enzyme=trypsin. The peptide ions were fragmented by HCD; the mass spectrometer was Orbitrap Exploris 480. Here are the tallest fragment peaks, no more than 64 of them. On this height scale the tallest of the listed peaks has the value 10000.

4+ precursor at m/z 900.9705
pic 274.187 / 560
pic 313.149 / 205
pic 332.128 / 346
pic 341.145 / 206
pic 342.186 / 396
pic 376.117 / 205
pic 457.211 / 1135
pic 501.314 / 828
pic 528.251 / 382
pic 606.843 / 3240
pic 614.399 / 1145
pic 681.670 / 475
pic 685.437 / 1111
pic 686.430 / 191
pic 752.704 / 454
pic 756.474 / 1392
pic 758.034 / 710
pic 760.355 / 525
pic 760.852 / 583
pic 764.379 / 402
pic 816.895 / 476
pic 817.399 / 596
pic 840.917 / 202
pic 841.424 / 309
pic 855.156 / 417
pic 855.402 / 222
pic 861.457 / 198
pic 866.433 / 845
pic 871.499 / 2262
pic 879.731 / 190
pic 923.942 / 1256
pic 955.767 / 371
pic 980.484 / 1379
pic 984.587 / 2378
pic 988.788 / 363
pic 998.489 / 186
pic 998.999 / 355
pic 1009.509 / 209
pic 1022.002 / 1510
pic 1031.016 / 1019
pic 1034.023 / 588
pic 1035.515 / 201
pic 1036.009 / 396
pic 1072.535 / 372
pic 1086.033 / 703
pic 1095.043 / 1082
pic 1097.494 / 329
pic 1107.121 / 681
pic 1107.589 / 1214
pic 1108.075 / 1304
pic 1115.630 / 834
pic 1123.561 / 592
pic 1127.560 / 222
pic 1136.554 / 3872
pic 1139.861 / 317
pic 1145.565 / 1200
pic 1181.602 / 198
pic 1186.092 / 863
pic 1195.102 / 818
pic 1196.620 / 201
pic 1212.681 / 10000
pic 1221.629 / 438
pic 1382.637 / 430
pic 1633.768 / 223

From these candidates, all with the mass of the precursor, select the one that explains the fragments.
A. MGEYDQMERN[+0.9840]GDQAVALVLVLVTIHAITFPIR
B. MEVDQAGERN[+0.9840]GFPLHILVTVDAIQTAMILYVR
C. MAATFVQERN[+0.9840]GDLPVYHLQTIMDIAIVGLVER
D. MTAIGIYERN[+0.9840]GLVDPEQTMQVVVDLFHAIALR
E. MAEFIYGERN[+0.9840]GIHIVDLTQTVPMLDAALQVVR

Choice E, MAEFIYGERN[+0.9840]GIHIVDLTQTVPMLDAALQVVR. Series b and y, matched ions: 0 for A, 1 for B, 0 for C, 1 for D and 22 for E.

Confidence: 0.90
Peak annotations:
274.187,y2
332.128,b3
342.186,PML internal
457.211,PMLD internal
501.314,y4
528.251,PMLDA internal
606.843,y11²⁺
614.399,y5
685.437,y6
756.474,y7
760.355,b13²⁺
760.852,b13²⁺+i
816.895,b14²⁺
817.399,b14²⁺+i
866.433,b15²⁺
871.499,y8
923.942,b16²⁺
980.484,b17²⁺
984.587,y9
1022.002,b18-H2O²⁺
1031.016,b18²⁺
1086.033,b19-H2O²⁺
1095.043,b19²⁺
1097.494,b9
1115.630,y10
1136.554,b20-H2O²⁺
1145.565,b20²⁺
1186.092,b21-H2O²⁺
1195.102,b21²⁺
1212.681,y11
1382.637,b12